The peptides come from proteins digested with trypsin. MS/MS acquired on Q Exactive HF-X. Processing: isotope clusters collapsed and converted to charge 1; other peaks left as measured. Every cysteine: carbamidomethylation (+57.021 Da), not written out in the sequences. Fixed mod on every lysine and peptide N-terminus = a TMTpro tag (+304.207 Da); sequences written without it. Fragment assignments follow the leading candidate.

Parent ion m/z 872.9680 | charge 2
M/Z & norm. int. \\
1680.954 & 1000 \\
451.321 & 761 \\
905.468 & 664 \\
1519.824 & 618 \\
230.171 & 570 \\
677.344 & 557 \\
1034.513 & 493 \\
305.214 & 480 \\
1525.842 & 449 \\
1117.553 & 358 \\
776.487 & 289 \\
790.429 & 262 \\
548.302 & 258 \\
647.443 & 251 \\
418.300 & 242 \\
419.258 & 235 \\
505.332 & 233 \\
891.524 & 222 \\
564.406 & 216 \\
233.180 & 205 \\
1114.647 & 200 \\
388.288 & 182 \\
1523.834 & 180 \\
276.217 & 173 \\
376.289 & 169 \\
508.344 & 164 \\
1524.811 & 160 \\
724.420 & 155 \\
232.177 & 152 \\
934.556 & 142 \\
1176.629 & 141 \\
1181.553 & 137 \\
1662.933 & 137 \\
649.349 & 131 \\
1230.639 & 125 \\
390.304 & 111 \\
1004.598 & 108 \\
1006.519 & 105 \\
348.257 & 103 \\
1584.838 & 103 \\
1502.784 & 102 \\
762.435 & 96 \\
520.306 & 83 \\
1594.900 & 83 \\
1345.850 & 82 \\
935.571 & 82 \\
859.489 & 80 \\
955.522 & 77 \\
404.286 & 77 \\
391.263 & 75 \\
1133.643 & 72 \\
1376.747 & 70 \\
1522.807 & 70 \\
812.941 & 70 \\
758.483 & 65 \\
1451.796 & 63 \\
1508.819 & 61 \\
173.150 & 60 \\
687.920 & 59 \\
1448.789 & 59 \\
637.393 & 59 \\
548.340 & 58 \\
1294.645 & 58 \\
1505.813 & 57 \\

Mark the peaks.
451.32 = y(1)+ +K; 564.41 = y(2)+ +I; 955.52 = y(5)+ +DEM(ox); 419.26 = b(1)+ +N; 548.30 = b(2)+ +E; 677.34 = b(3)+ +E; 790.43 = b(4)+ +I; 647.44 = y(3)-CH4SO+; 776.49 = y(4)-CH4SO+; 1004.60 = y(6)-CH4SO+; 1133.64 = y(7)-CH4SO+; 391.26 = a(1)+; 520.31 = a(2)+; 649.35 = a(3)+; 762.44 = a(4)+; 305.21 = whole tag

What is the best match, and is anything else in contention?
{"NEEIDEM(ox)IK": 0.99}

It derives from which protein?
Myosin regulatory light chain 2, ventricular/cardiac muscle isoform (MYL2, P10916), residues 63 to 71.

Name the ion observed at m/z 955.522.
m/z 955.522 = y(5)+; the last 5 residues (DEMIK), charge 1+.

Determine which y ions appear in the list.
y1, y2 and y5.

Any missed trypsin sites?
None were missed.